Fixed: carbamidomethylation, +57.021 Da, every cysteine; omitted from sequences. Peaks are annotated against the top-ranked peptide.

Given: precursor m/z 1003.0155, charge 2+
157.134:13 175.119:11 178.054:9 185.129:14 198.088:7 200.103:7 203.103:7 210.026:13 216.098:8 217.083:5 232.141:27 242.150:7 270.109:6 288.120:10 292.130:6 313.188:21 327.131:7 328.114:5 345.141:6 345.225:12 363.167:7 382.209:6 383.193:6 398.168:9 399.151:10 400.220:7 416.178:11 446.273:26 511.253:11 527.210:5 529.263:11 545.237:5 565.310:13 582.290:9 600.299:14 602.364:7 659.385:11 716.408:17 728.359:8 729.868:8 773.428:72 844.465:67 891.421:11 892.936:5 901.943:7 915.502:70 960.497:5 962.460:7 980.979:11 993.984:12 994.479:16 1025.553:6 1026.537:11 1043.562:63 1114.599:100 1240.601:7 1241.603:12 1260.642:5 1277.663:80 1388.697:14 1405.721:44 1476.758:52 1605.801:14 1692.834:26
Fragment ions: y1+ +R = 175.119; y2+ +G = 232.141; y3+ +L = 345.225; y4+ +T = 446.273; y6+ +GV = 602.364; y7+ +G = 659.385; y8+ +G = 716.408; y9+ +G = 773.428; y10+ +A = 844.465; y11+ +A = 915.502; y12+ +Q = 1043.562; y13+ +A = 1114.599; y14+ +Y = 1277.663; y15+ +Q = 1405.721; y16+ +A = 1476.758; y17+ +E = 1605.801; y18+ +S = 1692.834; b2+ +AL = 185.129; b3+ +Q = 313.188; b4+ +S = 400.220; b5+ +E = 529.263; b6+ +A = 600.299; b7+ +Q = 728.359; b8+ +Y = 891.421; b9+ +A = 962.460; y12-H2O+ = 1025.553; y12-NH3+ = 1026.537; y14-NH3+ = 1260.642; y15-NH3+ = 1388.697; y19-H2O++ = 901.943; b4-H2O+ = 382.209; b4-NH3+ = 383.193; b5-H2O+ = 511.253; b6-H2O+ = 582.290; a2+ = 157.134; int(QS-H2O) = 198.088; int(AQ) = 200.103; int(QS) = 216.098; int(SE) = 217.083; int(LQ) = 242.150; int(SEA-H2O) = 270.109; int(SEA) = 288.120; int(QY) = 292.130; int(QSE-H2O) = 327.131; int(QSE) = 345.141; int(AQY) = 363.167; int(QSEA) = 416.178
Peptide: ALQSEAQYAQAAGGGGVTLGR - confident, 99%
Mods: none; Molecular formula: C84H137N27O30; Precursor mass error: +7.0 ppm; Explained intensity: 86%; Species: Candidatus Nitrospira; Neutral mass: 2004.016 Da; Stretches of unproven order: A1-L2, G16-V17

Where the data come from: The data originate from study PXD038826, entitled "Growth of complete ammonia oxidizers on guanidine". Species: Candidatus Nitrospira inopinata. The peptides come from proteins digested with trypsin. How were the spectra acquired? On Q Exactive HF, using HCD.